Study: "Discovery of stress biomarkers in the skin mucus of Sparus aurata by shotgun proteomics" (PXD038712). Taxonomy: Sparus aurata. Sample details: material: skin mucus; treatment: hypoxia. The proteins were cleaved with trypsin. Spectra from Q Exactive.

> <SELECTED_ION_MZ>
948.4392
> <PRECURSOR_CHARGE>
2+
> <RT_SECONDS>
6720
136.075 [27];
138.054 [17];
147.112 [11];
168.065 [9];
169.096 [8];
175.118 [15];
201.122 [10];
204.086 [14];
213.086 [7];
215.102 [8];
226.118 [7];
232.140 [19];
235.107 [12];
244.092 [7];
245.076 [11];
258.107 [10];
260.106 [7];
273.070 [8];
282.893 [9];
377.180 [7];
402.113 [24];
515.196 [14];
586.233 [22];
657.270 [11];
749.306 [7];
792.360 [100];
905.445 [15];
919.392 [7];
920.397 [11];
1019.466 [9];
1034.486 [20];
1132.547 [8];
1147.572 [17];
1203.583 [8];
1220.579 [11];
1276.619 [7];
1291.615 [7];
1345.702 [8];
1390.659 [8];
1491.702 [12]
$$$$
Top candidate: ADAFTNELEIPGQYDGR, secure, 99%
Modifications: none
Monoisotopic mass: 1894.8697 Da
Precursor error: -3.1 ppm
Explained intensity: 48%
Backbone bonds with an ion: 10 of 16
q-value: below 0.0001
Protein match: DNA-dependent protein kinase catalytic subunit (PRKDC, A0A671UDM0)
Position in protein: 3628-3644
Species: Sparus aurata
Measured neutral mass: 1894.864 Da
Residues the ladder does not order: A1-A3, P11-D15
Ions assigned:
136.075  immonium Y
175.118  y1
232.140  y2
244.092  internal-NE
258.107  b3
749.306  b7
792.360  y7
905.445  y8
1034.486  y9
1147.572  y10
1276.619  y11
1390.659  y12
1491.702  y13